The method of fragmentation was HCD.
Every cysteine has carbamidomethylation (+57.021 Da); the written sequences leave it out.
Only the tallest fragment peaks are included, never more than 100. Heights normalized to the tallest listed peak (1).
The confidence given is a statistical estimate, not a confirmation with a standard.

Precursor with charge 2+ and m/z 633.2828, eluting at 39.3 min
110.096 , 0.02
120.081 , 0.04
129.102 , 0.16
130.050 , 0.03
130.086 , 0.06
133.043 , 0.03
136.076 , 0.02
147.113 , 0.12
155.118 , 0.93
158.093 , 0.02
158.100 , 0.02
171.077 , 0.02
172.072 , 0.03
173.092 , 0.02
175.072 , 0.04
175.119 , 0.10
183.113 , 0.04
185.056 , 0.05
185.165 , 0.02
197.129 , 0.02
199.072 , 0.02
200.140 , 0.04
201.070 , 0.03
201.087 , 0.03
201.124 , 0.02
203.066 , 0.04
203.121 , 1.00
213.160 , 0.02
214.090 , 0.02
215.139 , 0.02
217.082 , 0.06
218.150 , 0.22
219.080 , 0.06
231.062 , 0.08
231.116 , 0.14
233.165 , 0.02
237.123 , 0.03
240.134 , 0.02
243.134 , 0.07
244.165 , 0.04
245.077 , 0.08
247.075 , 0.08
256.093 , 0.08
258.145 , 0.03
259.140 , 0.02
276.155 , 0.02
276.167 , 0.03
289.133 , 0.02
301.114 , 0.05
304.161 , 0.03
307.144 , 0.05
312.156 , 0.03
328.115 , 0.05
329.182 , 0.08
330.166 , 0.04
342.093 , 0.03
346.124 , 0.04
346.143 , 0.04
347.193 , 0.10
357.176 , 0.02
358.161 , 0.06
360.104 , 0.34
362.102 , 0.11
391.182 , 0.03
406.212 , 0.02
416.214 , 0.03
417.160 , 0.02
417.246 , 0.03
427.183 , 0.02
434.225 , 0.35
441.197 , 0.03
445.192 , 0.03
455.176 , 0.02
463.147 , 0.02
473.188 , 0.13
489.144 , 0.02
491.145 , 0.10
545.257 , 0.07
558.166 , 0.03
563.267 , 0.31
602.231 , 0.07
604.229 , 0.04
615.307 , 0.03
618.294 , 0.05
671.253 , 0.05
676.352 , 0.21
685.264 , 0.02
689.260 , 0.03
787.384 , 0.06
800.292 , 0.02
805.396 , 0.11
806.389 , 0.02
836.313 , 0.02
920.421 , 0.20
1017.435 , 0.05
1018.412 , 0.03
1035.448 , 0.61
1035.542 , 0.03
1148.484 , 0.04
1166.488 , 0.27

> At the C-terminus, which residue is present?
It is lysine (K).

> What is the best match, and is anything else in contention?
VMDDEIESEAK
Conf.: 99%

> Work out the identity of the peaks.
{"129.102": "y1-H2O+", "130.086": "y1-NH3+", "147.113": "y1+", "173.092": "int EA-CO", "199.072": "int ES-H2O", "200.140": "y2-H2O+", "201.087": "int EA", "201.124": "y2-NH3+", "203.066": "int DD-CO", "203.121": "a2+", "215.139": "int EI-CO", "217.082": "int ES", "218.150": "y2+", "219.080": "int MD-CO", "231.062": "int DD", "231.116": "b2+", "243.134": "int EI", "245.077": "int DE", "247.075": "int MD", "328.115": "int ESE-H2O", "329.182": "y3-H2O+", "330.166": "y3-NH3+", "342.093": "int DDE-H2O", "346.124": "int ESE", "346.143": "b3+", "347.193": "y3+", "358.161": "int DEI", "360.104": "int DDE", "362.102": "int MDD", "416.214": "y4-H2O+", "417.160": "int ESEA", "434.225": "y4+", "473.188": "int DDEI", "491.145": "int MDDE", "545.257": "y5-H2O+", "563.267": "y5+", "676.352": "y6+", "787.384": "y7-H2O+", "805.396": "y7+", "920.421": "y8+", "1017.435": "y9-H2O+", "1018.412": "y9-NH3+", "1035.448": "y9+", "1148.484": "y10-H2O+", "1166.488": "y10+"}

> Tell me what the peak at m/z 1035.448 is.
m/z 1035.448 is due to y9+, that is, the last 9 residues (DDEIESEAK), charge 1+.

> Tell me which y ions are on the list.
y1, y2, y3, y4, y5, y6, y7, y8, y9 and y10.

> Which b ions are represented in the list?
b2 and b3.